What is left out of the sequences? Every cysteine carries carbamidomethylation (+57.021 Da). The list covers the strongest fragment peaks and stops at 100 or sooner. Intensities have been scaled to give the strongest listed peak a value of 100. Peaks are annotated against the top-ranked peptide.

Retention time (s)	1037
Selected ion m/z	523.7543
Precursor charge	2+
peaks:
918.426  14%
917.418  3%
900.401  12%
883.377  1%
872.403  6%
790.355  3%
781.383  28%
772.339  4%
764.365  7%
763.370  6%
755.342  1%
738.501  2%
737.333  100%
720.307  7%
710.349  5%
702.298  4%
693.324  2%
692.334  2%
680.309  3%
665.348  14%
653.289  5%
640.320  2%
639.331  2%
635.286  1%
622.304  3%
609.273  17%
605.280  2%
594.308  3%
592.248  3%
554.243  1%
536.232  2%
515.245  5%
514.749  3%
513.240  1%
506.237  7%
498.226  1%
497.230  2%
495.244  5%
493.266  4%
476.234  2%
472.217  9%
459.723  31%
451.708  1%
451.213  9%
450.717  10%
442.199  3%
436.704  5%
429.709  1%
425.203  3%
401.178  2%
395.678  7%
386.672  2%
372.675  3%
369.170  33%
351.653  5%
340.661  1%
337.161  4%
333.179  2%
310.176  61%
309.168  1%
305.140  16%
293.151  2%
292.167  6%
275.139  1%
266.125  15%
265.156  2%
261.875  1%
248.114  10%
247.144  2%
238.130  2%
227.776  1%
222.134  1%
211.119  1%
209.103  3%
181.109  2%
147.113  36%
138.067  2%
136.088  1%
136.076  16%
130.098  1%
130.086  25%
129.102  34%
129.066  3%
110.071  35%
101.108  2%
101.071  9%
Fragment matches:
- y1, 147.11
- y2, 310.18
- y3, 425.20
- y4, 554.24
- y5, 710.35
- y6, 781.38
- y7++, 459.72
- y8++, 495.24
- b2, 129.07
- b3, 266.13
- b4, 337.16
- b5, 493.27
- b6, 622.30
- b7, 737.33
- b7++, 369.17
- b8, 900.40
- y1-H2O, 129.10
- y1-NH3, 130.09
- y2-H2O, 292.17
- y2-NH3, 293.15
- y4-H2O, 536.23
- y5-H2O, 692.33
- y5-NH3, 693.32
- y6-H2O, 763.37
- y6-NH3, 764.37
- y7-H2O++, 450.72
- y7-NH3++, 451.21
- b3-H2O, 248.11
- b5-NH3, 476.23
- b6-NH3, 605.28
- b7-NH3, 720.31
- b8-NH3, 883.38
- a2, 101.07
- a3, 238.13
- a4, 309.17
- a6, 594.31
- a8, 872.40
- p-H2O++, 514.75
- p-NH3++, 515.25
- int AH-CO, 181.11
- int AH, 209.10
- int RED, 401.18
- int ARED, 472.22
- imm K, 101.11
- imm H, 110.07
- imm Y, 136.08
Interpretation: GAHAREDYK
ID confidence: high
Other contenders: nothing close
Formula: C44H67N15O15; Calculated monoisotopic mass: 1045.4941 Da; Precursor error: -0.1 ppm; Explained intensity: 79%; Cleavages seen: 8 of 8; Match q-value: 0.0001; From protein: Succinate dehydrogenase [ubiquinone] flavoprotein subunit, mitochondrial (Sdha, Q8K2B3)

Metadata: This sample is of Mus musculus origin. Experimental condition: strain: PWK/PhJ; material: heart. Proteolytic enzyme: trypsin. Setup: Orbitrap Exploris 480, HCD.